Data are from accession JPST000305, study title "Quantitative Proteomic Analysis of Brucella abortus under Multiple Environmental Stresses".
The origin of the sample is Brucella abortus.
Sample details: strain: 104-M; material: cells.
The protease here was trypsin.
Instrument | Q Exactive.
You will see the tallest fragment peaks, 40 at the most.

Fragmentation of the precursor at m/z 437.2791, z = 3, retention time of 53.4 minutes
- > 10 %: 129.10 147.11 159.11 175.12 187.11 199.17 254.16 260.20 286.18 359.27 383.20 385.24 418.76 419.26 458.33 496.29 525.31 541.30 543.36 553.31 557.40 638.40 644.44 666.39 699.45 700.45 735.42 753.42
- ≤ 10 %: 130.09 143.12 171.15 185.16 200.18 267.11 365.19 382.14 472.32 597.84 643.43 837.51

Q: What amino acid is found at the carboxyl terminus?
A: It is lysine (K).

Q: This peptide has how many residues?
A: It contains 12 residues.

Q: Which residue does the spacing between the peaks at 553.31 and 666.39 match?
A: The gap comes to 113.08. The residue that fits is leucine or isoleucine (L/I), residue mass 113.08.

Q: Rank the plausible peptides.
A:
* RPELGLSVVVLK | 0.99

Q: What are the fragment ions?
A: 553.31 b5, 644.44 y6, 458.33 y4, 260.20 y2, 666.39 b6, 359.27 y3, 159.11 int. SV-CO, 286.18 int. SVV, 147.11 y1, 638.40 a6, 557.40 y5, 129.10 y1-H2O, 735.42 b7-H2O, 385.24 y11^3, 254.16 b2, 525.31 a5, 187.11 int. SV, 753.42 b7, 496.29 b4, 130.09 y1-NH3, 365.19 b3-H2O